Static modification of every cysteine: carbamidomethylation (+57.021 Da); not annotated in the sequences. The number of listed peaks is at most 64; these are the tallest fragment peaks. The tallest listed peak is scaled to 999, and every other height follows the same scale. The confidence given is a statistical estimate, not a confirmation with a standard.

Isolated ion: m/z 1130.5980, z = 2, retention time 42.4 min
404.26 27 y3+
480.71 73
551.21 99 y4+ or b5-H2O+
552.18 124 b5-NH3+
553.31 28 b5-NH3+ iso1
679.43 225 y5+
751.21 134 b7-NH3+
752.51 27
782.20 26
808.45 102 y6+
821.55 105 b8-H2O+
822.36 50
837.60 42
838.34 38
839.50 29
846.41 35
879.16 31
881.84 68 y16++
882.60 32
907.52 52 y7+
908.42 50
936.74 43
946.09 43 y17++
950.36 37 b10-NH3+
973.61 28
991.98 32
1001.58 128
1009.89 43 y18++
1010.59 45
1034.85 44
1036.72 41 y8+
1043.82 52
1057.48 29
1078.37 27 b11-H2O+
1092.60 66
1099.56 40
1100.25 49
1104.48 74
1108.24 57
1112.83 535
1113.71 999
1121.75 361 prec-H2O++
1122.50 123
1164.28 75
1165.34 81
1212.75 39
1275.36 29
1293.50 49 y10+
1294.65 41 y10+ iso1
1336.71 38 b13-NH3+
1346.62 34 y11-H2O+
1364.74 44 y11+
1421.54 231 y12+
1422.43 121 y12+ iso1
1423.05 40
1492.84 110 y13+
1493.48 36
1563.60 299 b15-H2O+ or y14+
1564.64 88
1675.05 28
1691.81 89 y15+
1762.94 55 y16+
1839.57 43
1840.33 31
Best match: QLQQAQAAGAEQEVEKFTKR
Certainty: 99%
PTMs: none | Chemical formula: C96H158N30O33 | Calculated monoisotopic mass: 2259.1608 Da | Share of listed intensity explained: 45% | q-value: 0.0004 | Observed mass: 2259.181 Da | Residues the ladder does not order: Q1-L2, Q6-A7, E11-Q12, K16-F17, T18-R20

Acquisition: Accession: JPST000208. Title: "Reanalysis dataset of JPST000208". In terms of species, the sample is from Homo sapiens. Protein cleavage by trypsin. MS instrument: LTQ Orbitrap Velos. Low-resolution MS/MS; allow 0.5 m/z on fragment masses.